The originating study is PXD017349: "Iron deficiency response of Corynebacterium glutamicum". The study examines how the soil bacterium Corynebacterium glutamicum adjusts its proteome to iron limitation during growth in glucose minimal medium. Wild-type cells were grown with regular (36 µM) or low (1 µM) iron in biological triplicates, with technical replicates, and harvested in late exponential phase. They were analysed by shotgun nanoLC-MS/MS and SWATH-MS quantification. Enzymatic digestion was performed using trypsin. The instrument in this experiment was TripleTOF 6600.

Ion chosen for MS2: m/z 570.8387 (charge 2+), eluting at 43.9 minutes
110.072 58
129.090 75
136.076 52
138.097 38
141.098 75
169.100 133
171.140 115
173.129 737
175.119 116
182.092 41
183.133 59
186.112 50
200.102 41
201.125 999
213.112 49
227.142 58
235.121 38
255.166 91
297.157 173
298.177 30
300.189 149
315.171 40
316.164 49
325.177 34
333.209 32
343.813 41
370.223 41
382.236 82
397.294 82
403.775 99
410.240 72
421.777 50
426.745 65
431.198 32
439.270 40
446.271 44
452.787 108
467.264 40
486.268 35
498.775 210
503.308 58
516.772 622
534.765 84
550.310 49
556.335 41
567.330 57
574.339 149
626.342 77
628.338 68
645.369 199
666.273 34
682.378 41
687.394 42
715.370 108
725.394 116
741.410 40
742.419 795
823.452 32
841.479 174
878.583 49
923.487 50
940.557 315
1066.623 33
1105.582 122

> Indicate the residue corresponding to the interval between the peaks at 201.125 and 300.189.
That is a gap of 99.064, so it matches valine (V) (residue mass 99.068).

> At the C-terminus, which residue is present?
Arginine (R)

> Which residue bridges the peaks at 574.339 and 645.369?
Observed 71.030, residue mass 71.037, matched to alanine (A).

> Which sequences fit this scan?
TVVVPAAGLGTR [99%]

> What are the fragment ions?
175.119 y1 | 446.271 y4 | 574.339 y6 | 645.369 y7 | 742.419 y8 | 841.479 y9 | 940.557 y10 | 201.125 b2 | 300.189 b3 | 316.164 y3-NH3 | 486.268 y5-NH3 | 628.338 y7-NH3 | 725.394 y8-NH3 | 173.129 a2 | 200.102 AAG internal | 297.157 PAAG internal | 410.240 PAAGL internal | 467.264 PAAGLG internal

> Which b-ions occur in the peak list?
b2 and b3.

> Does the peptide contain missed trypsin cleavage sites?
No site was missed.

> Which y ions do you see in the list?
y1, y4, y6, y7, y8, y9 and y10.